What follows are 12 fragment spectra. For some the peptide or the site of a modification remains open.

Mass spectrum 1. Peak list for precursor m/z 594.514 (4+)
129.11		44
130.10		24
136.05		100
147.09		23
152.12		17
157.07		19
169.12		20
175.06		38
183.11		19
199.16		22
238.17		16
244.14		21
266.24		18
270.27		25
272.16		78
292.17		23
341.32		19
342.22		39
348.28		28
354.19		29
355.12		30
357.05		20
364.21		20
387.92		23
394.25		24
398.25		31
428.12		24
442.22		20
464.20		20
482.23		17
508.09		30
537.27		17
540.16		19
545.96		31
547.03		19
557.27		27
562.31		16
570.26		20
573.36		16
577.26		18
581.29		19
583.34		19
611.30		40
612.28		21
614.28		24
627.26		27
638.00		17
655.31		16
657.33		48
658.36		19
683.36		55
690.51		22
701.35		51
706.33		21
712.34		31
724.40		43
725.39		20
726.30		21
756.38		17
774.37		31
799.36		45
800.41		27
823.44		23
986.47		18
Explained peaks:
- y1+ +R, 175.06
- y2+ +P, 272.16
- y4+ +TS(ph), 540.16
- y5+ +D, 655.31
- y6+ +G, 712.34
- y7+ +S, 799.36
- b3+ +TDH, 354.19
- b5+ +GA, 482.23
- b6+ +E, 611.30
- b7+ +I, 724.40
- b8+ +V, 823.44
- b9+ +Y, 986.47
- y3-H3PO4+, 341.32
- y4-H3PO4+, 442.22
- y5-H3PO4+, 557.27
- y6-H3PO4+, 614.28
- y7-H3PO4+, 701.35
- b2-H2O+, 199.16
- b7-H2O+, 706.33
- b5-H2O+ or y12+++, 464.20
- precursor-H3PO4++++, 570.26
- imm(Y), 136.05
- b6+ 13C, 612.28
- b7+ 13C, 725.39
Proposed peptide: TDHGAEIVYKS(ph)PVVSGDTS(ph)PR, probability 0.90; or TDHGAEIVYKS(ph)PVVSGDT(ph)SPR, probability 0.05
Positional isomers that this scan does not fully resolve.
PTMs: phosphorylation on S11 and phosphorylation on S19
Backbone bonds with an ion: 12 of 20
Protein: Microtubule-associated protein tau (Mapt, P10637)
Observed mass: 2374.027 Da
Order taken from the database: T1-H3, G4-A5, K10-V14, T18-S19

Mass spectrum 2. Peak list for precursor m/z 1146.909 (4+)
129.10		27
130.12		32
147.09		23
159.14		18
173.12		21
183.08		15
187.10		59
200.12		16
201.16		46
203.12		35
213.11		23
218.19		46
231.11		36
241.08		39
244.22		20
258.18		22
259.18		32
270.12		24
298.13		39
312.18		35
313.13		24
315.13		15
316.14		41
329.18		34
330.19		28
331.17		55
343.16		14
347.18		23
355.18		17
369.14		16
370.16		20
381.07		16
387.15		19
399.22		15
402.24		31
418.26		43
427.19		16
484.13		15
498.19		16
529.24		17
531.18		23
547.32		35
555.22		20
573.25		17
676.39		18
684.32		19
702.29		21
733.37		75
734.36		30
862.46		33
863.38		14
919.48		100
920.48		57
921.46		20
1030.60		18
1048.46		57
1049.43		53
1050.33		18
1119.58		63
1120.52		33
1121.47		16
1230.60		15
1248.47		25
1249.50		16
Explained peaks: no assignments
Proposed peptide: none found
Observed mass: 4583.607 Da

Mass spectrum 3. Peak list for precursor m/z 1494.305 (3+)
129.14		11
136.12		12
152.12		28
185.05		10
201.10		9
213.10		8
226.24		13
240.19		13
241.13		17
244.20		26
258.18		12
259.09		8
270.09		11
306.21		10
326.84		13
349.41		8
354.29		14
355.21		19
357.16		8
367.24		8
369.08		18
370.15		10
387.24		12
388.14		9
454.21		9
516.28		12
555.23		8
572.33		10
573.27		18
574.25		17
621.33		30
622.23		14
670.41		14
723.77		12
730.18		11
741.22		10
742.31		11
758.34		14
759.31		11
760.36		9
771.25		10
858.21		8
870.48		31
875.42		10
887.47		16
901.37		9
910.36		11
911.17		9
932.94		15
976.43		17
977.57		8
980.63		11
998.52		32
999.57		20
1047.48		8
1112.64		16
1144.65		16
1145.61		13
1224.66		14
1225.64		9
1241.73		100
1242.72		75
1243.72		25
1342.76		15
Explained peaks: no assignments
Proposed peptide: not identified
Observed mass: 4479.893 Da

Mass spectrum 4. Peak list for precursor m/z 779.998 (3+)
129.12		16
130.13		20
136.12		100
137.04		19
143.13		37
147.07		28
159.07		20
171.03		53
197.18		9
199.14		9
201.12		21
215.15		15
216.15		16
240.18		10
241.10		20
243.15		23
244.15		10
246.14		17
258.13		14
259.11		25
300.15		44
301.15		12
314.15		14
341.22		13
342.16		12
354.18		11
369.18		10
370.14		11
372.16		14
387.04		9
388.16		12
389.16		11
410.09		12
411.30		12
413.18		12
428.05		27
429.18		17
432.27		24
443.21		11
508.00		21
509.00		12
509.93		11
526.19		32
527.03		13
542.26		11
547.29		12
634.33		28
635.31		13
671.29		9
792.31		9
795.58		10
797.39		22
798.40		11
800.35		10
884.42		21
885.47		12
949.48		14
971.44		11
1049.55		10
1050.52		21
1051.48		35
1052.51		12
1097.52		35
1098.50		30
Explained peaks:
- y1+ +K, 147.07
- y2+ +V, 246.14
- y3+ +W, 432.27
- y4+ +D, 547.29
- y5+ +S, 634.33
- y6+ +Y, 797.39
- y7+ +S, 884.42
- y8+ +S, 971.44
- b2+ +VA, 171.03
- b3+ +E, 300.15
- b4+ +L, 413.18
- b5+ +E, 542.26
- b6+ +E, 671.29
- b7+ +E, 800.35
- y1-H2O+, 129.12
- y1-NH3+, 130.13
- y10-H3PO4+, 1097.52
- a2+, 143.13
- imm(Y), 136.12
- imm(W), 159.07
- y6+ 13C, 798.40
- y7+ 13C, 885.47
- y10-H3PO4+ 13C, 1098.50
Proposed peptide: VAELEEEQSQGS(ph)SSYSDWVK, probability 0.55; or VAELEEEQSQGSS(ph)SYSDWVK, probability 0.30; or VAELEEEQS(ph)QGSSSYSDWVK, probability 0.10
Positional isomers that this scan does not fully resolve.
Protein: Microtubule-associated protein 1A (Map1a, Q9QYR6)
Observed mass: 2336.972 Da

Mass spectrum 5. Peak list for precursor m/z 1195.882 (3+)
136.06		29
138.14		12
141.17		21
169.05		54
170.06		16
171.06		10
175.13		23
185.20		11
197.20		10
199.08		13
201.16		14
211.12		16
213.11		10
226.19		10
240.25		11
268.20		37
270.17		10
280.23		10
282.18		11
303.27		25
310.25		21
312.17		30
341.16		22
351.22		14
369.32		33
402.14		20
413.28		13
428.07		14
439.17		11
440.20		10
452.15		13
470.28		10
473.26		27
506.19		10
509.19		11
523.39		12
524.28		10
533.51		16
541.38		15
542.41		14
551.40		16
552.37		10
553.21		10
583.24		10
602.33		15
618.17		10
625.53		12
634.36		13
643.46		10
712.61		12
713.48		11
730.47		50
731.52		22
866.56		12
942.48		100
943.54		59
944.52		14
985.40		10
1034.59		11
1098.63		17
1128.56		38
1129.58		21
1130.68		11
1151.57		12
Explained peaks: no assignments
Proposed peptide: unidentified
Observed mass: 3584.624 Da

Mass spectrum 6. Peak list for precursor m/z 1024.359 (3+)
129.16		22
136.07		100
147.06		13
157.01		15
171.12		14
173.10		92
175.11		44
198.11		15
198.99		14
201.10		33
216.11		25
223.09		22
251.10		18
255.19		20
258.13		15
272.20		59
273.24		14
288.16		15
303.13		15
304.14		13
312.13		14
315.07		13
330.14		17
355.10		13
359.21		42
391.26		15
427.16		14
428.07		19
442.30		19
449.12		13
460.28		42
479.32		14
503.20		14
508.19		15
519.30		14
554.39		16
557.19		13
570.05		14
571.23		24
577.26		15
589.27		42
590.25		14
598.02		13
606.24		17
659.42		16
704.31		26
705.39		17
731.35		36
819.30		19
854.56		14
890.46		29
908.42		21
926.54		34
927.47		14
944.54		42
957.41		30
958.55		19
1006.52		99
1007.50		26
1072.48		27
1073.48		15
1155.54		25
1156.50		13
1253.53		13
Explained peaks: no assignments
Proposed peptide: unidentified
Observed mass: 3070.055 Da

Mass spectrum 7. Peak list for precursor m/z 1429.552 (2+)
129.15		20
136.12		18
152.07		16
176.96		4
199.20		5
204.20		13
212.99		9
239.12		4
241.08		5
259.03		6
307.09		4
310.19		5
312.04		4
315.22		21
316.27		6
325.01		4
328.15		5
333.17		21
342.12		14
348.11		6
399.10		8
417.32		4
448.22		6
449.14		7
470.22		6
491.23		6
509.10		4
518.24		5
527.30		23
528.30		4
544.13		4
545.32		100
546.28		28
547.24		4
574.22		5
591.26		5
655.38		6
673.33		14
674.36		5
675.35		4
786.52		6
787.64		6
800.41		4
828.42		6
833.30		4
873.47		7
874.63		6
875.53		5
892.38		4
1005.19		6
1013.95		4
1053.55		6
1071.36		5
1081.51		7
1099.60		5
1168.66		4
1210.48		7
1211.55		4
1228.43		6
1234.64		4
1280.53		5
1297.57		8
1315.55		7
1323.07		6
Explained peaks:
- y2+ +GK, 204.20
- y3+ +E, 333.17
- y4+ +D, 448.22
- y5+ +P, 545.32
- y6+ +K, 673.33
- y7+ +L, 786.52
- y8+ +S, 873.47
- y11+ +TME, 1234.64
- b2+ +EE, 259.03
- b4+ +SY, 509.10
- b7+ +ES(ph)S, 892.38
- y1-H2O+, 129.15
- y3-H2O+, 315.22
- y5-H2O+, 527.30
- y6-H2O+, 655.38
- b2-H2O+, 241.08
- b3-H2O+, 328.15
- b4-H2O+, 491.23
- imm(Y), 136.12
- y5+ 13C, 546.28
Proposed peptide: EESYES(ph)SGEHES(ph)LTMESLKPDEGK, probability 0.35; or EESYESS(ph)GEHES(ph)LTMESLKPDEGK, probability 0.25; or EES(ph)YESSGEHES(ph)LTMESLKPDEGK, probability 0.15; or EESYES(ph)S(ph)GEHESLTMESLKPDEGK, probability 0.05
Positional isomers that this scan does not fully resolve.
Observed mass: 2857.089 Da

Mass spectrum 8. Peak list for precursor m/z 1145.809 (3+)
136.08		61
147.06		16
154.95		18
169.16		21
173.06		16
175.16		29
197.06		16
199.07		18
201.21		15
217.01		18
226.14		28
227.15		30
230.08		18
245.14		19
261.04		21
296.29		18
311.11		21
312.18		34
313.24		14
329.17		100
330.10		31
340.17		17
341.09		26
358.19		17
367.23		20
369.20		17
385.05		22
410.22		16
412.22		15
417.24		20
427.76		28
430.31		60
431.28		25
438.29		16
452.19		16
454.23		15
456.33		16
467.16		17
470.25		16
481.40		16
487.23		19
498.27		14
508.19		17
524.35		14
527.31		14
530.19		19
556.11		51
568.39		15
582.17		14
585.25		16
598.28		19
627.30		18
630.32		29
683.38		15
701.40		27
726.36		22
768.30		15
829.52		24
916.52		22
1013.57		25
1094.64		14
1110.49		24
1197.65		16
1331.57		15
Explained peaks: no assignments
Proposed peptide: unassigned
Observed mass: 3434.405 Da

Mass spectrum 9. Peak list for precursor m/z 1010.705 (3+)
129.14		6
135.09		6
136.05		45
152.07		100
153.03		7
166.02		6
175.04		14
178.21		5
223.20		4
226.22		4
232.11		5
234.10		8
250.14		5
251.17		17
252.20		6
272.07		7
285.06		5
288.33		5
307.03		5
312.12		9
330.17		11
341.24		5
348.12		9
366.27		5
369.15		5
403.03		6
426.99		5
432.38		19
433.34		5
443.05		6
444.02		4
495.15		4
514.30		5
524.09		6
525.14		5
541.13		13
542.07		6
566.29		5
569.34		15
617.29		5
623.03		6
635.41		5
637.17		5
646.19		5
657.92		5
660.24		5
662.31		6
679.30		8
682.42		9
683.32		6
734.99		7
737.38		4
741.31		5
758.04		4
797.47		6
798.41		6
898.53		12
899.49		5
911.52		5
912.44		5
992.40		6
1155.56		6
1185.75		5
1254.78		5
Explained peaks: no assignments
Proposed peptide: no confident match
Observed mass: 3029.093 Da

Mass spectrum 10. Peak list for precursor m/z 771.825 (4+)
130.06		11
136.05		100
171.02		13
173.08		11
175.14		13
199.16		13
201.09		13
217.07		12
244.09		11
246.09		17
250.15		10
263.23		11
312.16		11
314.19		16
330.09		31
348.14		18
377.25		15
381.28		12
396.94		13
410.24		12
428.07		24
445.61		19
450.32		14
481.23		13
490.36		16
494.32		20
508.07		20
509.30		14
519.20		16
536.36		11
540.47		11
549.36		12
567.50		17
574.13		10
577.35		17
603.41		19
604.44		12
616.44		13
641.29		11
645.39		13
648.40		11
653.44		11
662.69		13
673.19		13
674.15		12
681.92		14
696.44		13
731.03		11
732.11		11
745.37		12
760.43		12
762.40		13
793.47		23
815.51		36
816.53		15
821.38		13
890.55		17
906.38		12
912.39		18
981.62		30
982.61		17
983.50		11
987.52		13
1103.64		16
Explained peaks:
- y1+ +R, 175.14
- y3+ +MA, 377.25
- y4+ +L, 490.36
- y5+ +L, 603.41
- y7+ +PD, 815.51
- y9++ +PS(ph), 540.47
- y13++, 760.43
- b4+, 481.23
- b7+ +PLA, 762.40
- b8++ +G, 410.24
- b9+ +S, 906.38
- y9-H3PO4+, 981.62
- b14-H2O++, 696.44
- y7+ 13C, 816.53
Proposed peptide: DMPHPLAGSSSEEAVGGDST(ph)PS(ph)PDLLMAR, probability 0.45; or DMPHPLAGSS(ph)SEEAVGGDSTPS(ph)PDLLMAR, probability 0.15; or DMPHPLAGSSS(ph)EEAVGGDSTPS(ph)PDLLMAR, probability 0.15; or DMPHPLAGSSSEEAVGGDS(ph)TPS(ph)PDLLMAR, probability 0.15
Positional isomers that this scan does not fully resolve.
Protein: Sorting nexin-30 (Snx30, Q8CE50)
Observed mass: 3083.271 Da

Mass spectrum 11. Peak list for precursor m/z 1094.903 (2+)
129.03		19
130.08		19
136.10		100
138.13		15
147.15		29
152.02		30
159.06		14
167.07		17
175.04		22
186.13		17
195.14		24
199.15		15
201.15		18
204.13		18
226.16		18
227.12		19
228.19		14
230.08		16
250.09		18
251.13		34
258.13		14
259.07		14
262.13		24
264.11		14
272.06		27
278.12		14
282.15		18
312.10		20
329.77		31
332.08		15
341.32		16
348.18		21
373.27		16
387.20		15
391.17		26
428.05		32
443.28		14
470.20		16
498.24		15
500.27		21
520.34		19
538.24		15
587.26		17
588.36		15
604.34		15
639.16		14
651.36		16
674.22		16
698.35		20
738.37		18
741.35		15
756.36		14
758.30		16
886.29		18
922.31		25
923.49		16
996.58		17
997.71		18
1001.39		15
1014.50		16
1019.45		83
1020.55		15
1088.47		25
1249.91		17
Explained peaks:
- y1+ +K, 147.15
- y2+ +D, 262.13
- y3+ +E, 391.17
- y4+ +E, 520.34
- y5+ +M, 651.36
- y6+ +S, 738.37
- y8+ +PS, 922.31
- y9+ +P, 1019.45
- y1-H2O+, 129.03
- y9-H2O+, 1001.39
- y10-H3PO4+, 1088.47
- a2+, 251.13
- a6+, 674.22
- imm(Y), 136.10
- y8+ 13C, 923.49
- y9+ 13C, 1020.55
Proposed peptide: DYNAS(ph)ASTIS(ph)PPSSMEEDK, probability 0.50; or DYNASAS(ph)TIS(ph)PPSSMEEDK, probability 0.20; or DYNASAST(ph)IS(ph)PPSSMEEDK, probability 0.10
Positional isomers that this scan does not fully resolve.
Protein: Microtubule-associated protein 1B (Map1b, P14873)
Observed mass: 2187.791 Da

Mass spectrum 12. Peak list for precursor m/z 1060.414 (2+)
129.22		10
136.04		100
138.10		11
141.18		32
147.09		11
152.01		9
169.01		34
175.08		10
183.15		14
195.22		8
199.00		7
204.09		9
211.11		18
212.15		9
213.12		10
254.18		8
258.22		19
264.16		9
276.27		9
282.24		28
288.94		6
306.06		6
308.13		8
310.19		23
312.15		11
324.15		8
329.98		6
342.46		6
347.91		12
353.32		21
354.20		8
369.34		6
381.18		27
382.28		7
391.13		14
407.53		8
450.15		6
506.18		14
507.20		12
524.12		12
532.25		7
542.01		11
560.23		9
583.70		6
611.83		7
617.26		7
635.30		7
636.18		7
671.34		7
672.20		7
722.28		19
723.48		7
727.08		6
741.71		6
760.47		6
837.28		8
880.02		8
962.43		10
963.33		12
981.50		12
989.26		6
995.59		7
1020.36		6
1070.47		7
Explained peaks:
- y1+ +K, 147.09
- y2+ +E, 276.27
- y3+ +D, 391.13
- y4+ +D, 506.18
- y5+ +E, 635.30
- y6+ +S, 722.28
- y7+ +D, 837.28
- b2+ +AP, 169.01
- b3+ +L, 282.24
- b4+ +V, 381.18
- y5-H2O+, 617.26
- y9-H3PO4+, 963.33
- y10-H3PO4+, 1020.36
- b2-NH3+, 152.01
- b3-H2O+, 264.16
- a2+, 141.18
- a3+, 254.18
- a4+, 353.32
- b4+ 13C, 382.28
Proposed peptide: APLVASDSSSSGGS(ph)DSEDDEK, probability 0.25; or APLVASDSSS(ph)SGGSDSEDDEK, probability 0.20; or APLVASDSS(ph)SSGGSDSEDDEK, probability 0.15; or APLVASDSSSS(ph)GGSDSEDDEK, probability 0.15
Positional isomers that this scan does not fully resolve.
Observed mass: 2118.813 Da

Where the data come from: The sample analysed here came from Mus musculus. Measured on Orbitrap Fusion Lumos. Fragment masses are of low resolution, good to about 0.5 m/z.